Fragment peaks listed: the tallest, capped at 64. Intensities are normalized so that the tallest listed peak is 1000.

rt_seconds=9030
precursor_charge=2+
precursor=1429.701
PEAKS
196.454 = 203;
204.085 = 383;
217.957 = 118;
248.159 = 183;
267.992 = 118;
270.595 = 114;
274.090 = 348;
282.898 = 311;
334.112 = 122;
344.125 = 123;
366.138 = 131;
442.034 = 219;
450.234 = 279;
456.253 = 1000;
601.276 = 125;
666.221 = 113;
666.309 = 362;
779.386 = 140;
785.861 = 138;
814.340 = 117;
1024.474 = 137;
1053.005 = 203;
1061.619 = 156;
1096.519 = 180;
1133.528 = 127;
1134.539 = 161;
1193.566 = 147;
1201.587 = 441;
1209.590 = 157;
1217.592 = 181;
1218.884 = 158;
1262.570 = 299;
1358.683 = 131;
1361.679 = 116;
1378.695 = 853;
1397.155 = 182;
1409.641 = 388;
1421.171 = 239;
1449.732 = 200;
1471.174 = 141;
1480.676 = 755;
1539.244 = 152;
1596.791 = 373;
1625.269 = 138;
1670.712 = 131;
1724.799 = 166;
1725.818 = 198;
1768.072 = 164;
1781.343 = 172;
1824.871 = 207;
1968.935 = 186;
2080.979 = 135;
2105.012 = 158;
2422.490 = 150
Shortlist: {"C[Pyro-carbamidomethyl]SILPLSHNQEFAPFVQQLSEAMTK": "70%"}
Measured neutral mass: 2857.387 Da
Labelled peaks:
248.159	y2
344.125	b3
450.234	y4
666.309	y6
779.386	y7
1053.005	y18(2+)
1096.519	y19(2+)
1133.528	b10
1134.539	b10 M+1
1201.587	y21(2+)
1262.570	b11
1361.679	y12-NH3
1378.695	y12
1409.641	b12
1421.171	prec-NH3(2+)
1449.732	y13
1480.676	b13
1596.791	y14
1724.799	b15
2105.012	y18

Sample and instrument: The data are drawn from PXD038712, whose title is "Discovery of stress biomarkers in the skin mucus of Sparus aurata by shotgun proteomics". Sample source (organism): Sparus aurata. Conditions of this sample: material: skin mucus; treatment: hypoxia. enzyme=trypsin. The peptides were measured on Q Exactive.